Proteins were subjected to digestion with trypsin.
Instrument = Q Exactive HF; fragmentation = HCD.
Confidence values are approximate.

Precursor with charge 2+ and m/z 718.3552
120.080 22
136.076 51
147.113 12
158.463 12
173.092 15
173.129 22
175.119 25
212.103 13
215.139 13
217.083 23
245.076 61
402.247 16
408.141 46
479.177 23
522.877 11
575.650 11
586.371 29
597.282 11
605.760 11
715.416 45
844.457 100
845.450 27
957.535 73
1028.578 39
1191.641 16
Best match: DEYAIEEAIQVR [very strong]
Modifications: none | Bonds covered: 8 of 11 | Termini: one end was not made by the enzyme | Order not fixed by the main ion series: D1-E2, A8-I9, Q10-V11
Peak annotations:
136.08  immonium Y
175.12  y1
217.08  a2
245.08  b2
402.25  y3
408.14  b3
479.18  b4
586.37  y5
715.42  y6
844.46  y7
957.54  y8
1028.58  y9
1191.64  y10